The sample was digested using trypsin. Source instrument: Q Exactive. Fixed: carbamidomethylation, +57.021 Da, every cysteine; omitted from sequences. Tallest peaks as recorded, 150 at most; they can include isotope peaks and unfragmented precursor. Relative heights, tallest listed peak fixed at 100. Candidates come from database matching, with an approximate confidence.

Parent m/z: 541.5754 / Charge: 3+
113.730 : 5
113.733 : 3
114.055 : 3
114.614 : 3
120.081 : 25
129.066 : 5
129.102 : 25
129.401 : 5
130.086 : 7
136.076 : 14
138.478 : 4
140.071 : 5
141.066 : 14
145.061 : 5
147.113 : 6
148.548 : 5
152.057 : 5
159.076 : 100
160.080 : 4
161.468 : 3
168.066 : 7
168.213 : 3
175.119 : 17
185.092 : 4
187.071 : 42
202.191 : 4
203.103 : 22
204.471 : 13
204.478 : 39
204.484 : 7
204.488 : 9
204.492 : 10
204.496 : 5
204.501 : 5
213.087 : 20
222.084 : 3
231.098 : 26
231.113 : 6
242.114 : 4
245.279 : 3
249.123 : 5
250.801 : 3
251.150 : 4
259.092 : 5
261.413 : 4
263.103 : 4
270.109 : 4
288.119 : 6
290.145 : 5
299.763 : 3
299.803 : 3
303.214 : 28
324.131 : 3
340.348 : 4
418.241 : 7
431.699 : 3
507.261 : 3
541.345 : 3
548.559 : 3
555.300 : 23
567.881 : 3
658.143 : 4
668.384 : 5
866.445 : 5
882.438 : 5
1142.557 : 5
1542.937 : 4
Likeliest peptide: DATEEFDM[Oxidation]LHDRK (prob. 0.99)
PTMs: oxidation on M8
Theoretical neutral mass: 1621.7042 Da
Precursor error: +0.1 ppm
Intensity explained: 45%
Backbone bonds with an ion: 7 of 12
Measured neutral mass: 1621.704 Da
Stretches of unproven order: D1-A2, E4-M8
Annotation:
- F immonium, 120.081
- y1-H2O, 129.102
- y1-NH3, 130.086
- y1, 147.113
- a2, 159.076
- a2 isotope, 160.080
- b2, 187.071
- b3-H2O, 270.109
- b3, 288.119
- y2, 303.214
- y3, 418.241
- y4, 555.300
- y5, 668.384
- y7-CH4SO, 866.445
- y9-CH4SO, 1142.557